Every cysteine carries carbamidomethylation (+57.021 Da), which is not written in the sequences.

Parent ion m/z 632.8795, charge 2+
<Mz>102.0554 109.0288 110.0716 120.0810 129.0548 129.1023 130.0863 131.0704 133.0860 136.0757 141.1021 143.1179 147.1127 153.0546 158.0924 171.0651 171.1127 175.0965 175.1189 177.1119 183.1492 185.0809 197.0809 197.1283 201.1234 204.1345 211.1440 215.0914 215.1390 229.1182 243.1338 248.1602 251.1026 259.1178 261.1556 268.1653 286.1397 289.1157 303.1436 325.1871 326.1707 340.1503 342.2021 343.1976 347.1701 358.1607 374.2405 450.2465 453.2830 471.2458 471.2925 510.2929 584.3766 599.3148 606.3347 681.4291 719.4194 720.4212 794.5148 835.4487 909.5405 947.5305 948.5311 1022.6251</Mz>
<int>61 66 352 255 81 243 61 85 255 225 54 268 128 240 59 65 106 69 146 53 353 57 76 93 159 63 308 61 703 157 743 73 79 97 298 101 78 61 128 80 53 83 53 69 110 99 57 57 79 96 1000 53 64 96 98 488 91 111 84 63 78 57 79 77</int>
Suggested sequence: IEIDIPLPLGGK
Probability: 99%
Molecular formula: C59H101N13O17 | Monoisotopic mass: 1263.7438 Da | Mass error: +0.5 ppm | Explained intensity: 62% | Backbone bonds with an ion: 10 of 11 | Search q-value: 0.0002 | From protein: Apolipoprotein B-100 (Apob, Q7TMA5) | Location: 1262-1273 | Observed mass: 1263.744 Da | Residues the ladder does not order: I1-E2
Fragment matches: 471.2925: y5, 243.1338: b2, 215.1390: a2, 681.4291: y7, 183.1492: internal IP-CO, 211.1440: internal IP, 261.1556: y3, 143.1179: internal LG-CO, 129.1023: y1-H2O, 201.1234: internal ID-CO, 229.1182: internal ID, 147.1127: y1, 171.1127: internal LG, 268.1653: internal PLG, 358.1607: internal EID, 471.2458: b4, 794.5148: y8, 340.1503: internal EID-H2O, 325.1871: internal PLGG, 909.5405: y9, 1022.6251: y10, 584.3766: y6, 204.1345: y2, 130.0863: y1-NH3, 102.0554: E immonium, 374.2405: y4, 342.2021: internal IDI, 326.1707: internal DIP

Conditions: The sample analysed here came from Rattus norvegicus. Sample conditions: method: nanoLC-MS/MS, data-dependent acquisition, label-free. Proteolytic enzyme: trypsin.